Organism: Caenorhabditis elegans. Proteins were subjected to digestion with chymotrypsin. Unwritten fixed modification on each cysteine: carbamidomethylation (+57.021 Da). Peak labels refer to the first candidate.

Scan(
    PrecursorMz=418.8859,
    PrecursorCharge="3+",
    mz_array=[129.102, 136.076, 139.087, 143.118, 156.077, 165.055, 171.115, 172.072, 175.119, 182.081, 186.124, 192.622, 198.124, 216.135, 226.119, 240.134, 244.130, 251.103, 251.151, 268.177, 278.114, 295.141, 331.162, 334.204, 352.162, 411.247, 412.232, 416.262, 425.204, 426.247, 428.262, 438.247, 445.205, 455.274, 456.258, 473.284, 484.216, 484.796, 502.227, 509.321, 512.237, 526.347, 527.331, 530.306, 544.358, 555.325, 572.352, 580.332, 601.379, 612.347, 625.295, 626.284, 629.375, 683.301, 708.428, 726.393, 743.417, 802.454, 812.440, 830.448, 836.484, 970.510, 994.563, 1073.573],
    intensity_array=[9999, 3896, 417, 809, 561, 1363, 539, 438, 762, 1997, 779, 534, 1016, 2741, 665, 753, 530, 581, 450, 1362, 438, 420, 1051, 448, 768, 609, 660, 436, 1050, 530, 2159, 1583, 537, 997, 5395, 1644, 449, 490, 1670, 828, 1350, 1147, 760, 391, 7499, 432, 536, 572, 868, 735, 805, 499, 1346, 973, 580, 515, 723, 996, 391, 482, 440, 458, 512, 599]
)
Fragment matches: y1 (182.081) | y3 (425.204) | y4 (512.237) | y5 (626.284) | y6 (683.301) | b4 (473.284) | b5 (572.352) | b6 (629.375) | b7 (743.417) | b8 (830.448) | b10 (1073.573) | b2-17 (268.177) | b4-18 (455.274) | b4-17 (456.258) | b5-17 (555.325) | b6-17 (612.347) | b7-17 (726.393) | b8-18 (812.440) | a5 (544.358) | a6 (601.379) | a8 (802.454) | int(SVG-18) (226.119) | int(SVG) (244.130) | int(SKD) (331.162) | int(NSKD) (445.205) | immonium Y (136.076)
Putative peptide: KRTSVGNSKDY
Assignment confidence: very high, 99%
Modifications: none | Theoretical neutral mass: 1253.6364 Da | Precursor mass error: -0.4 ppm | Share of listed intensity explained: 49% | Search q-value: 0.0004 | Organism: Caenorhabditis elegans | Measured neutral mass: 1253.636 Da | Termini: one end was not made by the enzyme | Stretches of unproven order: K1-S4, K9-D10